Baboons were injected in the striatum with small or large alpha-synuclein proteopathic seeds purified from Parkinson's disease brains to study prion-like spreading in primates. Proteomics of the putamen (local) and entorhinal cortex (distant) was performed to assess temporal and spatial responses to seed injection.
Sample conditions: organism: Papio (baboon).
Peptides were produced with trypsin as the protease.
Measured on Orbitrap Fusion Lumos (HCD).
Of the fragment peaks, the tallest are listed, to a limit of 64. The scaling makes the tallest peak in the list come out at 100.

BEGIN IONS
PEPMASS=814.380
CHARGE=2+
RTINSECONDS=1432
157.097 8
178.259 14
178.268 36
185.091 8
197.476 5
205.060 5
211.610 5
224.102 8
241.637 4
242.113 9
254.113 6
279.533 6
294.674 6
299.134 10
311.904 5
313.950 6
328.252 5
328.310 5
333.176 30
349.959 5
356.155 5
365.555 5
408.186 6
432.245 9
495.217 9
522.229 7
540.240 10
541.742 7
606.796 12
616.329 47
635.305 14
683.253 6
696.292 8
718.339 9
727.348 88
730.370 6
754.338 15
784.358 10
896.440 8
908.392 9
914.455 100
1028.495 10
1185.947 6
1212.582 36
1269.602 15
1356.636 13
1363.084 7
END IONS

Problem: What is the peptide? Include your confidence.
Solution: SSPSGPSNPSNPSVGEK (prob. 99%)

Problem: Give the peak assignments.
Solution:
157.097 internal VG
185.091 internal SP
224.102 internal PSG-H2O
242.113 internal PSG
254.113 b3-H2O
299.134 internal PSN
333.176 y3
356.155 internal GPSN
432.245 y4
495.217 b6-H2O
540.240 internal PSGPSN
606.796 y12^2
616.329 y6
635.305 y13^2
696.292 b8-H2O
718.339 y15-H2O^2
727.348 y15^2
730.370 y7
896.440 y9-H2O
914.455 y9
1028.495 y10
1212.582 y12
1269.602 y13
1356.636 y14

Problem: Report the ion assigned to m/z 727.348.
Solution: The ion at m/z 727.348 is y15^2, corresponding to the last 15 residues (PSGPSNPSNPSVGEK), charge 2+.